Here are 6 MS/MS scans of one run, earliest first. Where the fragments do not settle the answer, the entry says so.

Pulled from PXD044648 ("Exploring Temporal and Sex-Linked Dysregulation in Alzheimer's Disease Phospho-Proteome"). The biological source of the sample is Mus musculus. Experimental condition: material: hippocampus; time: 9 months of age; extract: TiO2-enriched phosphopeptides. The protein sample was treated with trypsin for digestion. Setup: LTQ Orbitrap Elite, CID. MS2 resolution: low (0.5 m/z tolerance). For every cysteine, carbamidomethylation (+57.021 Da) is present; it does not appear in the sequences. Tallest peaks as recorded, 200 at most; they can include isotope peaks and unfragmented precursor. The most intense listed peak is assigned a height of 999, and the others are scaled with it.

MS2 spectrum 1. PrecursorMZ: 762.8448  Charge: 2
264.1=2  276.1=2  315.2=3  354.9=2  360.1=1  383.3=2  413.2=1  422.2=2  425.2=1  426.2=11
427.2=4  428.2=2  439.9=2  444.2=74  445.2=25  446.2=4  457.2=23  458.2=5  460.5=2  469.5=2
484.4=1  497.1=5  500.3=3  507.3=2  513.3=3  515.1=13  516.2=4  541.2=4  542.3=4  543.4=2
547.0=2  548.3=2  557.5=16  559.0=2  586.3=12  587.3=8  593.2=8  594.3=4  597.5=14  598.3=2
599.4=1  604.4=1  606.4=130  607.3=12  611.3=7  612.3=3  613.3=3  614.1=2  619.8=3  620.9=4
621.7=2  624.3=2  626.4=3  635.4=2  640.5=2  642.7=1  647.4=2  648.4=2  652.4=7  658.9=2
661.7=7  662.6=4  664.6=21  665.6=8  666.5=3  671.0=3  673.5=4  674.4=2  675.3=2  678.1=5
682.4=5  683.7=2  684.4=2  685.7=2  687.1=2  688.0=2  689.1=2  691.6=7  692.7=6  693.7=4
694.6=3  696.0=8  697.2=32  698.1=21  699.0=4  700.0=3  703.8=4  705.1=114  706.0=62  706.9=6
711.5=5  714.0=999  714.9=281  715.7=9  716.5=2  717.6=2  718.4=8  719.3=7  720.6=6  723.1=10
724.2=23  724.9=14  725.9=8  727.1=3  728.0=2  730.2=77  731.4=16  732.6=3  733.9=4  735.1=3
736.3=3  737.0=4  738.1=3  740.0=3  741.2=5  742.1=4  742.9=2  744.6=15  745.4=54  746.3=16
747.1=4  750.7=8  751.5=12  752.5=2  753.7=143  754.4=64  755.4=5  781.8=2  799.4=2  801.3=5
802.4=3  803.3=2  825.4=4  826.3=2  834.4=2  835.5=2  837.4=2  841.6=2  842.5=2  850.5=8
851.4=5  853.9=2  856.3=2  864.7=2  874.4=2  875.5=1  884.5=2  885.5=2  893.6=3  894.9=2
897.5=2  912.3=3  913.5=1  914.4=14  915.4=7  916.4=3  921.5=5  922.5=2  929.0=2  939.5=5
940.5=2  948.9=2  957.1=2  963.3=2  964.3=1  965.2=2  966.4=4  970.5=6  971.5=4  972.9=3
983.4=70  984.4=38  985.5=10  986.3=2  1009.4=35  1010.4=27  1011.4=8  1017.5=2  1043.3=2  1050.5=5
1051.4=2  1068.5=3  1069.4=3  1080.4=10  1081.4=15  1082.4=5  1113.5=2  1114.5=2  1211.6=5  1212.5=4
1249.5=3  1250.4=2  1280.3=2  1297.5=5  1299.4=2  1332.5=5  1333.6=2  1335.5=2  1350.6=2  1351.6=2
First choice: ARNDESQLS[Phospho]PATR, probability 90%
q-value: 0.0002 | Source protein: Plectin (Plec, Q9QXS1) | Protein positions: 720-732
Annotation: 444.2: y_4 | 445.2: y_4 isotope | 457.2: b_4 | 458.2: b_4 isotope | 714.0: parent-H3PO4²⁺ | 724.2: y_6 | 753.7: parent-H2O²⁺ | 754.4: y_7-H3PO4 | 755.4: y_7-H3PO4 isotope | 983.4: b_9-H3PO4 | 984.4: b_9-H3PO4 isotope

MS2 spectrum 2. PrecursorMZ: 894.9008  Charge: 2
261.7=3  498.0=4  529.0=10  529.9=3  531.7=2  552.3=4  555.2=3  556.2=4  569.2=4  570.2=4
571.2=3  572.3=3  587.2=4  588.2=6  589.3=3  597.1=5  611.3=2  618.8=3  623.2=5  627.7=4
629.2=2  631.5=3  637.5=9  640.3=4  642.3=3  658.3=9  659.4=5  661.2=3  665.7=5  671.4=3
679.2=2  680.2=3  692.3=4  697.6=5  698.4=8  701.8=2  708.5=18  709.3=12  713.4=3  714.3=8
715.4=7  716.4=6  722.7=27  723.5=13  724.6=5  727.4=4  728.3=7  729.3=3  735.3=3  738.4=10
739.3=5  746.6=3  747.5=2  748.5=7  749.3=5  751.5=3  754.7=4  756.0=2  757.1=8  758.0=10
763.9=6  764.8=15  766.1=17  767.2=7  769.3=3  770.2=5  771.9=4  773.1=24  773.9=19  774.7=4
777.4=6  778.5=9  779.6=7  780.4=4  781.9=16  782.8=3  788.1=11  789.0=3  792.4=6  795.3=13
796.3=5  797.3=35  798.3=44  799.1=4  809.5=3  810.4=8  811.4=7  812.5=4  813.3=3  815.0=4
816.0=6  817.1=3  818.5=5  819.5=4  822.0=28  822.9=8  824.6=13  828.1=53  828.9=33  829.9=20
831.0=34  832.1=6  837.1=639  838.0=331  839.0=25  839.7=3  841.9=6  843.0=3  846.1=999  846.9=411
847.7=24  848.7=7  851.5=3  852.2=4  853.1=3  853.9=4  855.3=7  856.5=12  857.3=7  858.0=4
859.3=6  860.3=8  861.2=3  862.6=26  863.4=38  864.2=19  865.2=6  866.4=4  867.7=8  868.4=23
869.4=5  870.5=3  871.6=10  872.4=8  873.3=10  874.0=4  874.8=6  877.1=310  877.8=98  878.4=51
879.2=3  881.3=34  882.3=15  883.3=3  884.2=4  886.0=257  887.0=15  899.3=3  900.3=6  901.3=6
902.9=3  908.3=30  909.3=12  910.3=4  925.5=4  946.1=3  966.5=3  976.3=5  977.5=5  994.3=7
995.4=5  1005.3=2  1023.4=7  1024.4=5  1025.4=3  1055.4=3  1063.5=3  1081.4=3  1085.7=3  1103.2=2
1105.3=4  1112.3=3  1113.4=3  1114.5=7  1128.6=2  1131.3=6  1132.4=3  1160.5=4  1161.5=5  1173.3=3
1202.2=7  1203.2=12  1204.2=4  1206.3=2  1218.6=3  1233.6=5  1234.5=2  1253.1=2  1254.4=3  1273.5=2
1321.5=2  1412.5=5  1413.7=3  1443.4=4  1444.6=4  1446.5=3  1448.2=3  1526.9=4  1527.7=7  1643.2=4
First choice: EEQELHDIHS[Phospho]TRSK, probability 35%; or EEQELHDIHSTRS[Phospho]K, probability 35%; or EEQELHDIHST[Phospho]RSK, probability 20%
Positional isomers that this scan does not fully resolve.
Source protein: Neuronal membrane glycoprotein M6-a (Gpm6a, P35802) | Protein positions: 258-271
Annotation for the leading candidate: 773.1: b_13-H3PO4²⁺ | 846.1: parent-H3PO4²⁺ | 863.4: b_7-H2O | 881.3: b_7 | 882.3: b_7 isotope | 886.0: parent-H2O²⁺ | 908.3: y_7 | 909.3: y_7 isotope

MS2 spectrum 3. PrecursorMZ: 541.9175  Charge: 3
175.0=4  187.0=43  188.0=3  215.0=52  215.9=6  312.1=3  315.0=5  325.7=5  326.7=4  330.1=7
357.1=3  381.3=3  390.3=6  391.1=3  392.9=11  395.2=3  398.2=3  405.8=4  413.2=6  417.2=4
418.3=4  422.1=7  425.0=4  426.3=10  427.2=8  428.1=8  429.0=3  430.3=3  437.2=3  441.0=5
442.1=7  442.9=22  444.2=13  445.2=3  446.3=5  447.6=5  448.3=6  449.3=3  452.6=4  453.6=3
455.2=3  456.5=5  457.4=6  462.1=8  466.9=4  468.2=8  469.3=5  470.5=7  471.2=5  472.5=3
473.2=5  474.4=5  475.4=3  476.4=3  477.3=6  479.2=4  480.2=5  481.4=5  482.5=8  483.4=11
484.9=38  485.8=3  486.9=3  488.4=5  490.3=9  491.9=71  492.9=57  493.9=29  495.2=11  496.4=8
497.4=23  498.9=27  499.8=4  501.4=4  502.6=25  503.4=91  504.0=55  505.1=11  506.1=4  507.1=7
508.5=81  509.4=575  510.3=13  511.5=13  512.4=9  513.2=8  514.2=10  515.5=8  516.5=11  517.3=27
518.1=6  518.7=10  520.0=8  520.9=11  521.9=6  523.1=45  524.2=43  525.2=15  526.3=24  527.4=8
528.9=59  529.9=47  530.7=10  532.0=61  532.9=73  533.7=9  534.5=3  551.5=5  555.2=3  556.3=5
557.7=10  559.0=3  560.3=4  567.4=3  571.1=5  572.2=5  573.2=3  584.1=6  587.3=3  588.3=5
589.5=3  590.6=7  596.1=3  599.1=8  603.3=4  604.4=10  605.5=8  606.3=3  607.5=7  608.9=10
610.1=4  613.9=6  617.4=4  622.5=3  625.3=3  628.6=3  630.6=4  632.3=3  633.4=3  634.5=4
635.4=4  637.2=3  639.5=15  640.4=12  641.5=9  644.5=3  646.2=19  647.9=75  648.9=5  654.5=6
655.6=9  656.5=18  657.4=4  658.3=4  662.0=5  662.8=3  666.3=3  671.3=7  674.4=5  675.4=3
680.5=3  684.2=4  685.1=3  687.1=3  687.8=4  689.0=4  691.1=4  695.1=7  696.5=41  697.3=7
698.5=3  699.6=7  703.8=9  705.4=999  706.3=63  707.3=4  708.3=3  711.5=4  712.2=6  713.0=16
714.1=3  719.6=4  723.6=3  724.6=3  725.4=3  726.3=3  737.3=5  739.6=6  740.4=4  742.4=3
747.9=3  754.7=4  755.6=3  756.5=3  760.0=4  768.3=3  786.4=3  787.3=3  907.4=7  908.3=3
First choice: DVDSRPEIQRLDT[Phospho], probability 85%; or DVDS[Phospho]RPEIQRLDT, probability 10%
Positional isomers that this scan does not fully resolve.
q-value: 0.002 | Source protein: CKLF-like MARVEL transmembrane domain-containing protein 4 (Cmtm4, Q8CJ61) | Protein positions: 196-208
Annotation for the leading candidate: 187.0: a_2 | 215.0: b_2 | 503.4: y_12³⁺ | 509.4: parent-H3PO4³⁺ | 517.3: y_8-H2O²⁺ | 526.3: y_8²⁺ | 647.9: y_10²⁺ | 696.5: y_11-H2O²⁺ | 705.4: y_11²⁺

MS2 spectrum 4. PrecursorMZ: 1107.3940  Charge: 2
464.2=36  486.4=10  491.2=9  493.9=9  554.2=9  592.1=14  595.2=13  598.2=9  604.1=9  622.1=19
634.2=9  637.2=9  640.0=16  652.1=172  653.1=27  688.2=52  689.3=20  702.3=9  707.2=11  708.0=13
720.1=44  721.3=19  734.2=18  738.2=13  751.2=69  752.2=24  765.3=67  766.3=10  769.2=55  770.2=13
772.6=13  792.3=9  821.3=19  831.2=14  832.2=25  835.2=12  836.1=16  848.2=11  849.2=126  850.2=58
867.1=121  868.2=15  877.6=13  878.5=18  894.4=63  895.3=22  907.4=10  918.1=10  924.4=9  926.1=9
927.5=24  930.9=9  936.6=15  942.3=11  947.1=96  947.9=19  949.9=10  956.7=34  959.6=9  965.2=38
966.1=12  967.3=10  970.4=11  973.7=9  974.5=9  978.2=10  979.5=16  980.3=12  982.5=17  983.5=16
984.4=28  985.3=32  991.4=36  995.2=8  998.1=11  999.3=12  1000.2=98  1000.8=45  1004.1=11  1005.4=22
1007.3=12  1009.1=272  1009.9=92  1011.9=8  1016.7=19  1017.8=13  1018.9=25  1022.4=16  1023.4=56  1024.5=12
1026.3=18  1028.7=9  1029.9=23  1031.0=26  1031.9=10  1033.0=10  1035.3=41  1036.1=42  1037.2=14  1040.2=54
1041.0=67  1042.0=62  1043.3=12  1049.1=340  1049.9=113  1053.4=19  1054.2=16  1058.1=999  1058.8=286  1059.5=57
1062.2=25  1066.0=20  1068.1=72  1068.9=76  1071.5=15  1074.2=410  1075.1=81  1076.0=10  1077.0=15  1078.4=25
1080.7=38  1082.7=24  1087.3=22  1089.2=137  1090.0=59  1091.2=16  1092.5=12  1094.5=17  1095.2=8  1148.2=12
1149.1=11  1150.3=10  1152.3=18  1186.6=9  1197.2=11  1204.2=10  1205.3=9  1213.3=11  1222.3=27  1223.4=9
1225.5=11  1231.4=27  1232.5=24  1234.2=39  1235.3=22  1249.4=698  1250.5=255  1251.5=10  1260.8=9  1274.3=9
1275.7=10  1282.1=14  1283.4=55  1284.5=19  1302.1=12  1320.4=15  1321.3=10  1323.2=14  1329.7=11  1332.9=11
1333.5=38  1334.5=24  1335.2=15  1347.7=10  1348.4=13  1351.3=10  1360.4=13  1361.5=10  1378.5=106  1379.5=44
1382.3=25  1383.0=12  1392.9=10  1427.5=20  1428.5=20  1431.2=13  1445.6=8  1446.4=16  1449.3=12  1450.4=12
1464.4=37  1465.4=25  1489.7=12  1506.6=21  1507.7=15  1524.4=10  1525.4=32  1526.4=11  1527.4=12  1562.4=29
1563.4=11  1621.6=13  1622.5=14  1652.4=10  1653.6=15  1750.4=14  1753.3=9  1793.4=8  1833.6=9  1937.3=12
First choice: ES[Phospho]ES[Phospho]DQEPEEEIGMTSEK, probability 99%
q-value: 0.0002 | Source protein: Ankyrin-2 (Ank2, Q8C8R3) | Protein positions: 1425-1442
Annotation: 464.2: y_4 | 652.1: y_6 | 653.1: y_6 isotope | 765.3: y_7 | 766.3: y_7 isotope | 867.1: b_7-H3PO4 | 868.2: b_7-H3PO4 isotope | 894.4: y_8 | 895.3: y_8 isotope | 947.1: b_7-H2O | 947.9: b_7-H2O isotope | 965.2: b_7 | 966.1: b_7 isotope | 1005.4: y_9-H2O | 1023.4: y_9 | 1024.5: y_9 isotope | 1058.1: parent-H3PO4²⁺ | 1062.2: b_8 | 1222.3: b_10-H3PO4 | 1223.4: b_10-H3PO4 isotope | 1231.4: y_11-H2O | 1249.4: y_11 | 1250.5: y_11 isotope | 1378.5: y_12 | 1379.5: y_12 isotope | 1464.4: b_12-H3PO4 | 1465.4: b_12-H3PO4 isotope | 1506.6: y_13 | 1507.7: y_13 isotope | 1562.4: b_12 | 1563.4: b_12 isotope

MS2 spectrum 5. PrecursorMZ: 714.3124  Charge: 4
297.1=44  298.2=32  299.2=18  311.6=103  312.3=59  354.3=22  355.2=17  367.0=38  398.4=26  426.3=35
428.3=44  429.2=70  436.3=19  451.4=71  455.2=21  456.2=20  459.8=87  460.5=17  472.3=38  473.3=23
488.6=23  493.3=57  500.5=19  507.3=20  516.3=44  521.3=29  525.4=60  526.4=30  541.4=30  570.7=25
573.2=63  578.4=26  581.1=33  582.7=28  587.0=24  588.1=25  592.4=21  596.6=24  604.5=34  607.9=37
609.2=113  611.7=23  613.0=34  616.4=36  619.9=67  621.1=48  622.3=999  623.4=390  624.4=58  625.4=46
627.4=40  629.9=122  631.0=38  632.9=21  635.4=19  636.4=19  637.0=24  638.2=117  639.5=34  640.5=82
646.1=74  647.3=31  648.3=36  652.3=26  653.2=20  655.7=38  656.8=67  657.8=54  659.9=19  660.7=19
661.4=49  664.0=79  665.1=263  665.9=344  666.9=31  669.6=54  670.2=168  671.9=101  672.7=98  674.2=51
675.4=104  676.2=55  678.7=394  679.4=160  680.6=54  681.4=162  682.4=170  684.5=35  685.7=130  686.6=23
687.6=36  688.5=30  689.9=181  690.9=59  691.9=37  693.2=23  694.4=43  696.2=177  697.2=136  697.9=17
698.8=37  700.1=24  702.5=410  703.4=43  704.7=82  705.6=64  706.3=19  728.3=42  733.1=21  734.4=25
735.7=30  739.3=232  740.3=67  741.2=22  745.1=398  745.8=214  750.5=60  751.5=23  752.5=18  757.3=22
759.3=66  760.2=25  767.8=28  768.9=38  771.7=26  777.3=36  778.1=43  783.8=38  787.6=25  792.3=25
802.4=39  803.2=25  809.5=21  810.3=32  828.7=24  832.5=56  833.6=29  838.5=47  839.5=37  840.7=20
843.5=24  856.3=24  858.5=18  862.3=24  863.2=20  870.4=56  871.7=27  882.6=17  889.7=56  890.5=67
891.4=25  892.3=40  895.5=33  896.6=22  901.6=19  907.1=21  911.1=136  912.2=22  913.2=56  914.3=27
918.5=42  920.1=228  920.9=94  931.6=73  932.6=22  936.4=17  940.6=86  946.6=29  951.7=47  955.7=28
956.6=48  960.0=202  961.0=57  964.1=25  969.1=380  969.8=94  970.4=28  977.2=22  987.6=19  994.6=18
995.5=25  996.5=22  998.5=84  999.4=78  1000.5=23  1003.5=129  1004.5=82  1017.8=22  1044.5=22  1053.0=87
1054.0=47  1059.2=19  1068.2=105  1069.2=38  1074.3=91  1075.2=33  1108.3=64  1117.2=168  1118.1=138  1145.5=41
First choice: FPVREDLS[Phospho]DVT[Phospho]DEDTGPAQPPPPSK, probability 60%; or FPVREDLS[Phospho]DVTDEDT[Phospho]GPAQPPPPSK, probability 30%; or FPVREDLSDVT[Phospho]DEDT[Phospho]GPAQPPPPSK, probability 5%
Positional isomers that this scan does not fully resolve.
Source protein: Rab-like protein 6 (Rabl6, Q5U3K5) | Protein positions: 587-611
Annotation for the leading candidate: 428.3: y_4 | 459.8: y_9²⁺ | 525.4: y_5 | 622.3: y_6 | 623.4: y_6 isotope | 689.9: parent-H3PO4⁴⁺ | 750.5: y_7 | 751.5: y_7 isotope | 918.5: y_9 | 920.1: b_16-H3PO4²⁺ | 940.6: b_15²⁺ | 960.0: b_16-H2O²⁺ | 969.1: b_16²⁺ | 1053.0: b_18²⁺ | 1068.2: b_19-H3PO4²⁺ | 1117.2: b_19²⁺

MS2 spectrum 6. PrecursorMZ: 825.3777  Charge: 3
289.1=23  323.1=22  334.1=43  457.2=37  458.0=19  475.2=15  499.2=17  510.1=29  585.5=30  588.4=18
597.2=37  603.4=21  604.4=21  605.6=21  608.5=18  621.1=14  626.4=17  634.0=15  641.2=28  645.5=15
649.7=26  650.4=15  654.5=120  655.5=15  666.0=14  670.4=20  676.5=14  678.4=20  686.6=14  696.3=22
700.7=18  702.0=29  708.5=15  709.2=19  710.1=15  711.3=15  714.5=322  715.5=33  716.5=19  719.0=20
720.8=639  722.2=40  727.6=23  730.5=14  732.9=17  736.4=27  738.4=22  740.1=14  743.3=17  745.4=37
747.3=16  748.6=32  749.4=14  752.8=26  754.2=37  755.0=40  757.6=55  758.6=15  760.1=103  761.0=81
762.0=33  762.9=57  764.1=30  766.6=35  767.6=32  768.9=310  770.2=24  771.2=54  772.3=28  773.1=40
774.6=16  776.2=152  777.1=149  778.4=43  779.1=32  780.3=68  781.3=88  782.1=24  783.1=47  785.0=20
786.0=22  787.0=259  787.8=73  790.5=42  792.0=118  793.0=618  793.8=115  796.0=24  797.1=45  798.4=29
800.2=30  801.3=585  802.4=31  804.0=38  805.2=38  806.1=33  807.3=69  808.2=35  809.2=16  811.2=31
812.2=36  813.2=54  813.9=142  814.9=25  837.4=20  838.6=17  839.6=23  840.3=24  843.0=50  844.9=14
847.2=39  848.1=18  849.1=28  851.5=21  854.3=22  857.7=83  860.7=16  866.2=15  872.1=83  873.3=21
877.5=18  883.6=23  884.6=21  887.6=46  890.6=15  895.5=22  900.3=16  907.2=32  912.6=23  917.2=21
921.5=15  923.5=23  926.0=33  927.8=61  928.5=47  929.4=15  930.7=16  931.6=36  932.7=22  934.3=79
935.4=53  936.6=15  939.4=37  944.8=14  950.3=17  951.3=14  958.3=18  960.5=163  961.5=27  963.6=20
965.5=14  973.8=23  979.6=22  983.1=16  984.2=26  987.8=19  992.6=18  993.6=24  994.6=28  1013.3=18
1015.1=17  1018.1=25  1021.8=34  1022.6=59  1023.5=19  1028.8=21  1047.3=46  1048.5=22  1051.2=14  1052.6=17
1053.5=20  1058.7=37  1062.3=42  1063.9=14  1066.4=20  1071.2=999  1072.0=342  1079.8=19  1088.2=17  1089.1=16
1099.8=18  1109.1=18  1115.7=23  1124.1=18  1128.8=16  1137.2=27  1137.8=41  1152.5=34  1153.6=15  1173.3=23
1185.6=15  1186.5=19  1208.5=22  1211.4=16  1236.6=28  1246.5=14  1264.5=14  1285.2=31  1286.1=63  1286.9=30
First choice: GLYPGSSKPS[Phospho]PIYISSYSS[Phospho]PAR, probability 80%; or GLYPGSSKPS[Phospho]PIYISSYS[Phospho]SPAR, probability 5%
Positional isomers that this scan does not fully resolve.
Source protein: Plakophilin-4 (Pkp4, Q68FH0) | Protein positions: 1081-1102
Annotation for the leading candidate: 597.2: y_5 | 714.5: b_13²⁺ or y_19³⁺ | 760.1: y_6 | 768.9: y_20³⁺ | 790.5: b_8 | 793.0: parent-H3PO4³⁺ | 847.2: y_7 | 848.1: y_7 isotope | 857.7: b_16²⁺ or y_15-H3PO4²⁺ | 1071.2: y_19²⁺